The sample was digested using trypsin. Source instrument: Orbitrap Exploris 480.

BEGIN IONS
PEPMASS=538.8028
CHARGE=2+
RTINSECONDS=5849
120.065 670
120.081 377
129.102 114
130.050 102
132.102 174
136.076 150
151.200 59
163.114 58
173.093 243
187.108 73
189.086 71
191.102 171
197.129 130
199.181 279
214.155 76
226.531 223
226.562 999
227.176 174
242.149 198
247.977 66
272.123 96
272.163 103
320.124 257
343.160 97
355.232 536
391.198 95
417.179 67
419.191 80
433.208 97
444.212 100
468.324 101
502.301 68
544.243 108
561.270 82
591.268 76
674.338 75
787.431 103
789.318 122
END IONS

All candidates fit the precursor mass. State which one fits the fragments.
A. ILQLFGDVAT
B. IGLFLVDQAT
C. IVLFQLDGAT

Choose A, ILQLFGDVAT. Totals of matched b and y ions: 6 for A, 2 for B and 2 for C.

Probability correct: 99%
Explained peaks: y1 = 120.065, imm(F) = 120.081, y2-H2O = 173.093, y2 = 191.102, a2 = 199.181, int. LQ-CO = 214.155, b2 = 227.176, int. LQ = 242.149, int. GDV = 272.123, y3-H2O = 272.163, int. FGD = 320.124, int. GDVA = 343.160, b3 = 355.232, int. FGDV = 419.191, int. LFGD = 433.208, y5-H2O = 444.212, b4 = 468.324, int. LQLF = 502.301, y6-H2O = 591.268, b7 = 787.431